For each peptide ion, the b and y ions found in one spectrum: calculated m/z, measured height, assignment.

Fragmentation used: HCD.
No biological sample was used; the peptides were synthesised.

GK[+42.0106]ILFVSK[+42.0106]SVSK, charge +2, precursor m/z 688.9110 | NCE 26
147.113 4 "y1"
228.134 91 "b2"
234.145 7 "y2"
333.213 3 "y3"
341.218 68 "b3"
420.245 9 "y4"
454.302 17 "b4"
462.263 2 "y8++"
572.342 3 "b10++"
575.348 2 "y10++"
590.351 9 "y5"
601.371 12 "b5"
677.383 45 "y6"
700.439 11 "b6"
776.451 46 "y7"
923.520 84 "y8"
1036.604 100 "y9"
1149.688 54 "y10"

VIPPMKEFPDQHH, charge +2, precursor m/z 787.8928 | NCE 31
156.077 20 "y1"
213.160 4 "b2"
293.136 3 "y2"
421.194 5 "y3"
519.244 1 "y8++"
633.274 14 "y5"
681.817 100 "y11++"
780.342 4 "y6"
909.385 2 "y7"
1037.480 2 "y8"
1168.520 1 "y9"
1265.573 5 "y10"
1362.626 6 "y11"

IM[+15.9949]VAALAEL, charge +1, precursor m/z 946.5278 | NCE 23
261.127 6 "b2"
360.195 10 "b3"
431.232 28 "b4"
445.266 3 "y4"
502.269 65 "b5"
516.303 12 "y5"
587.340 25 "y6"
615.353 89 "b6"
686.391 98 "b7"
815.433 100 "b8"
833.444 2 "y8"

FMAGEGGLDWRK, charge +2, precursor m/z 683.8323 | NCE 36
147.113 3 "y1"
279.116 35 "b2"
303.214 3 "y2"
350.153 6 "b3"
416.227 11 "y7++"
480.749 2 "y8++"
489.293 100 "y3"
509.259 12 "y9++"
544.778 7 "y10++"
604.320 15 "y4"
717.404 3 "y5"
774.426 12 "y6"
831.447 59 "y7"
1017.511 49 "y9"
1088.548 76 "y10"
1219.589 8 "y11"

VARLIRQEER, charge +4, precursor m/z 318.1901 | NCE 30
175.119 7 "y1"
304.162 7 "y2"
359.186 2 "y5++"
367.216 3 "y8+++"
390.895 100 "y9+++"
415.728 5 "y6++"
433.204 2 "y3"
472.270 11 "y7++"
561.263 4 "y4"

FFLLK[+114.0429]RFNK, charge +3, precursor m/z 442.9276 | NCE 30
147.113 28 "y1"
261.156 20 "y2"
295.144 12 "b2"
403.735 7 "y5++"
408.228 4 "b3"
460.277 34 "y6++"
516.819 100 "y7++"
564.325 7 "y4"
590.353 54 "y8++"
806.463 18 "y5"
919.551 21 "b6"